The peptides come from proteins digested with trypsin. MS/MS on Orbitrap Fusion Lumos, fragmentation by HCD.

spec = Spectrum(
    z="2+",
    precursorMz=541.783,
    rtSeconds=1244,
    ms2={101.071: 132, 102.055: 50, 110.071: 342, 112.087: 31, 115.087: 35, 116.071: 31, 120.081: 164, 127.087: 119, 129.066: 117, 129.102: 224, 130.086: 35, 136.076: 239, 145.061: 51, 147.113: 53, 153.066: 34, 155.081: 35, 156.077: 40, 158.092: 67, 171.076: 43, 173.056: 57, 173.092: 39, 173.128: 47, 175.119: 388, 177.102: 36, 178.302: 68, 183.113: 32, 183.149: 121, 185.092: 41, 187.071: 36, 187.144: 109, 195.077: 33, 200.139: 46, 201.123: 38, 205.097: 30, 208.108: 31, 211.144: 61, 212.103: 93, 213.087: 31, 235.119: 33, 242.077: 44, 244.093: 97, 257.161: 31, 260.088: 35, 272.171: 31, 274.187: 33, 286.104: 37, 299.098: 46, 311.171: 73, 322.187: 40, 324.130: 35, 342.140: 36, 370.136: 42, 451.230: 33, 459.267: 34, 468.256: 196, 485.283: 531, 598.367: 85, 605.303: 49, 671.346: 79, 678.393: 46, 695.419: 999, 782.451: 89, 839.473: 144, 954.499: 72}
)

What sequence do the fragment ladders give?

Precursor m/z 541.783, charge 2+, neutral mass 1081.551 Da.

The y ions, taken from the C-terminus, build up from water plus a proton (19.018):
y1 175.119: +156.101 = R
y2 274.187: +99.068 = V
y4 485.283: +211.096 = perhaps N + P (order unknown)
y5 598.367: +113.084 = L/I
y6 695.419: +97.052 = P
y7 782.451: +87.032 = S
y8 839.473: +57.022 = G
y9 954.499: +115.026 = D
From the last y ion up to MH+: 128.06 = perhaps Q, or A + G (order unknown)

The b-ion series, read from the N-terminus, with a start of 1.007 (one proton):
b(n) 129.066: +128.059 = perhaps Q, or A + G (order unknown)
b(n) 244.093: +115.027 = D

Together the steps give <128.059>DGSPL<211.096>VR, with each open stretch written as its mass. L is written for L/I.

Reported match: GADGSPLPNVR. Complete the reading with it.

128.059 Da is GA, whose residues add up to 128.059.
211.096 Da is PN, whose residues add up to 211.096.
Its calculated mass is 1081.552 Da, and the precursor gives 1081.551.

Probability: 0.99
Matched peaks: y6 at 695.419, y4 at 485.283, y1 at 175.119, y4-NH3 at 468.256, y8 at 839.473, a2 at 101.071, int PL-CO at 183.149, b2 at 129.066, b3 at 244.093, int PN at 212.103, y7 at 782.451, y5 at 598.367, int PNV at 311.171, y9 at 954.499, y1-NH3 at 158.092, int PL at 211.144, int DG at 173.056, int GS at 145.061, y6-NH3 at 678.393, int DGS-H2O at 242.077, b5-H2O at 370.136, int SP at 185.092, int AD at 187.071, int DGS at 260.088, y2 at 274.187, y2-NH3 at 257.161, imm R-NH3 at 112.087